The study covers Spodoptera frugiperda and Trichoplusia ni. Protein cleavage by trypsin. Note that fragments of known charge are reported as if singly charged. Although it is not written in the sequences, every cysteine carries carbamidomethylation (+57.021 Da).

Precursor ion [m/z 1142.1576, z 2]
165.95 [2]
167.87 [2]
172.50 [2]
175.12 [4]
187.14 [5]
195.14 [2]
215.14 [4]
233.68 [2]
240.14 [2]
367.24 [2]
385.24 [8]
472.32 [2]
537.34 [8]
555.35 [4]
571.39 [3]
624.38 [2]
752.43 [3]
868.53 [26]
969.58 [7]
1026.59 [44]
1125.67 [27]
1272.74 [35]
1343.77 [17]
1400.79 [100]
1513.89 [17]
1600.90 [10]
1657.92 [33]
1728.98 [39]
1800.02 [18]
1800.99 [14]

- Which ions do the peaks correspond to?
  175.12  y1 +R
472.32  y4 +ALI
571.39  y5 +V
868.53  y8 +PAE
969.58  y9 +T
1026.59  y10 +G
1125.67  y11 +V
1272.74  y12 +F
1343.77  y13 +A
1400.79  y14 +G
1513.89  y15 +I
1600.90  y16 +S
1657.92  y17 +G
1728.98  y18 +A
1800.02  y19 +A
215.14  b2 +TL
385.24  b4 +LG
555.35  b6 +VA
367.24  b4-H2O
537.34  b6-H2O
752.43  b9-H2O
187.14  a2

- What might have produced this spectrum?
  TLLGVAAGSIGAFVGTPAEVALIR
Confidence in the match: very strong, 99%
Alternative assignments: n/a

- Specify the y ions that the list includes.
  y1, y4, y5, y8, y9, y10, y11, y12, y13, y14, y15, y16, y17, y18 and y19.